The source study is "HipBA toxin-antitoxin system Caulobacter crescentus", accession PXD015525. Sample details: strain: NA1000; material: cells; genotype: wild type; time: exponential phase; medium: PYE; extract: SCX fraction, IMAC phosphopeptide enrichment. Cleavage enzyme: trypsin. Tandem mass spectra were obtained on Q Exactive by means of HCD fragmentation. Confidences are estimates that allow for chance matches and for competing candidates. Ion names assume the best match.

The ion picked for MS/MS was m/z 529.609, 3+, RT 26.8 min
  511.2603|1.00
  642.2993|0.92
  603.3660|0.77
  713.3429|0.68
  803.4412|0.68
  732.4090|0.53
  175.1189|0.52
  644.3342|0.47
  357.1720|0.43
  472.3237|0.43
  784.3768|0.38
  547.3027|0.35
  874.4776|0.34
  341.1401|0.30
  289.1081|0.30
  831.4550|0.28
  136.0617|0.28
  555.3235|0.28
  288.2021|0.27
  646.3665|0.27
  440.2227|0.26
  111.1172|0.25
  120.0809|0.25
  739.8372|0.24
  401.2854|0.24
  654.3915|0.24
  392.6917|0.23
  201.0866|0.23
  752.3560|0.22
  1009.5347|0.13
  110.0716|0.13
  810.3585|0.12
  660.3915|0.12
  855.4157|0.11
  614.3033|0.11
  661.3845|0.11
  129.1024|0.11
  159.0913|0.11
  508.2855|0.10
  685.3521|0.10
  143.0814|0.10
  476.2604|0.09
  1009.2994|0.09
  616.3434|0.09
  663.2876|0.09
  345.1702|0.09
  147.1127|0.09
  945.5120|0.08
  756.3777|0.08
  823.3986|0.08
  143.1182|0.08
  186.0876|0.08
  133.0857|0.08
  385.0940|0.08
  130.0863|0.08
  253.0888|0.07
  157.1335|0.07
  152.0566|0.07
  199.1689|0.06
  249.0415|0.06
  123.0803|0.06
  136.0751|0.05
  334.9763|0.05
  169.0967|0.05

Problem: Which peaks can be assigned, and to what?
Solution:
| m/z | ion |
|---|---|
| 175.12 | y1 +R |
| 288.20 | y2 +I |
| 401.29 | y3 +L |
| 472.32 | y4 +A |
| 603.37 | y5 +M |
| 732.41 | y6 +E |
| 803.44 | y7 +A |
| 874.48 | y8 +A |
| 945.51 | y9 +A |
| 440.22 | b4 |
| 511.26 | b5 +A |
| 642.30 | b6 +M |
| 713.34 | b7 +A |
| 357.17 | b7^2 |
| 784.38 | b8 +A |
| 392.69 | b8^2 |
| 855.42 | b9 +A |
| 614.30 | a6 |
| 756.38 | a8 |
| 143.08 | internal-AA |
| 169.10 | internal-AP |
| 201.09 | internal-AE |

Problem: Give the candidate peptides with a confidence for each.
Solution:
- RAPDAMAAAEMALIR, 0.99

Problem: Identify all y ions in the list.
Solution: y1, y2, y3, y4, y5, y6, y7, y8 and y9.

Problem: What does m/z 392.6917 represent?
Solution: That's b8^2 at m/z 392.6917, in other words the first 8 residues (RAPDAMAA), charge 2+.

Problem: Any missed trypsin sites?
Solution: 1: after R1.

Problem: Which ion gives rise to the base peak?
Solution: The peak at m/z 511.2603 is assigned to b5, which represents the first 5 residues (RAPDA), charge 1+.